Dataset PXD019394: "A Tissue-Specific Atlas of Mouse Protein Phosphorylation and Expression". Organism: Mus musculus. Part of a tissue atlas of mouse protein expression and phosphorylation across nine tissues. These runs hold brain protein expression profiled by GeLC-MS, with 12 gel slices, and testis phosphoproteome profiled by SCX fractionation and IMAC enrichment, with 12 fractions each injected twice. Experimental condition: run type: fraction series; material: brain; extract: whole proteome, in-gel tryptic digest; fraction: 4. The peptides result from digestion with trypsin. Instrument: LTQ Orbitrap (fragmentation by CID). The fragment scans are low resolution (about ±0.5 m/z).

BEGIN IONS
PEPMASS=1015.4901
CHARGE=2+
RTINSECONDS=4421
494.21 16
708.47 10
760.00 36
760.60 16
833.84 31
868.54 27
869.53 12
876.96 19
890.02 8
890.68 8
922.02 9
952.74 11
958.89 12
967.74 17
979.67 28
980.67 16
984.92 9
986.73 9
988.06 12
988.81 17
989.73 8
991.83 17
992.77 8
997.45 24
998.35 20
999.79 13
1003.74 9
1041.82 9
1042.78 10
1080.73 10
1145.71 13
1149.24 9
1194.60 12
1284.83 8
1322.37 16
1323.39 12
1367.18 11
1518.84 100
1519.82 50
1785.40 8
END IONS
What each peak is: 708.47 = y6 | 868.54 = y7 +C[Carbamidomethyl] | 967.74 = y8 +V | 1080.73 = y9 +L | 1194.60 = y10 +N | 1518.84 = y13 +PLN | 760.00 = y13^2 | 833.84 = y14^2 +F | 876.96 = y15^2 +S | 958.89 = y16^2 +Y | 494.21 = b4-18 | 1145.71 = b10-17 | 869.53 = y7 isotope | 1519.82 = y13 isotope
Proposed peptides:
#1 NYSFPLNNLVC[Carbamidomethyl]SYDPVK - 99%
Modified residues: carbamidomethylation on C11 | Chemical formula: C92H136N22O28S | Theoretical neutral mass: 2028.9615 Da | Backbone bonds with an ion: 9 of 16 | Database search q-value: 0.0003 | From protein: Deubiquitinating protein VCPIP1 (Vcpip1, Q8CDG3) | Measured neutral mass: 2028.966 Da